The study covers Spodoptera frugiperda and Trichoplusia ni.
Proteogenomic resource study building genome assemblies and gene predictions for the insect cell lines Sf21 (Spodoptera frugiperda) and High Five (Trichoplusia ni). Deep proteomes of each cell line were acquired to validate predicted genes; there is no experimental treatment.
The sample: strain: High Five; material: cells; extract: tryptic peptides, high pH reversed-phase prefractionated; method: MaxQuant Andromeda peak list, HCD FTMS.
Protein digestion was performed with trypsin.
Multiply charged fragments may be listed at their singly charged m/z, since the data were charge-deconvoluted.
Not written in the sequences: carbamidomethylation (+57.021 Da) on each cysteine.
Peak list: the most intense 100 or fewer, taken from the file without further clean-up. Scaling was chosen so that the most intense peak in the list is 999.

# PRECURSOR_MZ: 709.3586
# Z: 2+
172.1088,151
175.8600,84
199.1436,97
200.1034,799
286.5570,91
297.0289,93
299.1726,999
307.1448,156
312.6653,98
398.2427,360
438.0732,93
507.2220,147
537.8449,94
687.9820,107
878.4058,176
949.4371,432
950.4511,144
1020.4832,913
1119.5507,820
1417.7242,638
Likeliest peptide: (+43.01)-GVVVAANKEEACK
How sure: highly likely, 90%
Modified residues: carbamylation on the N-terminus
Monoisotopic mass: 1416.7031 Da
Precursor mass error: -0.3 ppm
Explained intensity: 88%
Bond coverage: 7 of 12
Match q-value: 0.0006
Protein: Trifunctional purine biosynthetic protein adenosine-3 (LOC113499068, A0A7E5W3W1)
Organism: Trichoplusia ni
Observed mass: 1416.703 Da
Residues whose order the peaks leave open: G1-V2, N7-E9, E10-A11, C12-K13
Ions assigned: 307.1448 [y(2)], 507.2220 [y(4)], 878.4058 [y(7)], 949.4371 [y(8)], 1020.4832 [y(9)], 1119.5507 [y(10)], 200.1034 [b(2)], 299.1726 [b(3)], 398.2427 [b(4)], 172.1088 [a(2)], 1417.7242 [prec], 199.1436 [internal VV]